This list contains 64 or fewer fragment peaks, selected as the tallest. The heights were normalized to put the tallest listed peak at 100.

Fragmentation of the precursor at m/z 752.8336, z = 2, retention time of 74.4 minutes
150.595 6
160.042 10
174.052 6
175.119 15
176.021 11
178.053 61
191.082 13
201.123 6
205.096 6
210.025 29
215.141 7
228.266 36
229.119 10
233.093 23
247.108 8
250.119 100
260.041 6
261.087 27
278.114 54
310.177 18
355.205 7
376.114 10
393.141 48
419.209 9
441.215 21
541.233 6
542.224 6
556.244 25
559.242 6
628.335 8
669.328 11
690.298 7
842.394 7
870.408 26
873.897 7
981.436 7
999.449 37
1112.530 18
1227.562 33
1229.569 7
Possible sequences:
1. NYDIESNIDMYK (confidence 0.99)
Theoretical neutral mass: 1503.6552 Da
Share of listed intensity explained: 60%
Bonds covered: 8 of 11
Source protein: Arylphorin subunit alpha (DBV15_08815, A0A4S2KEL9)
Annotation: a2 250.119, b2 278.114, b3 393.141, y8 999.449, y10 1227.562, b2-NH3 261.087, y7 870.408, y4 556.244, y3 441.215, y2 310.177, y9 1112.530, y5 669.328, b3-NH3 376.114, int(DI) 229.119, y8-H2O 981.436, int(DI-CO) 201.123

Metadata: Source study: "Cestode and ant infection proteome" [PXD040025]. Taxon: Temnothorax nylanderi. The enzyme used for digestion was trypsin. Note that the data were acquired on Q Exactive HF with HCD fragmentation.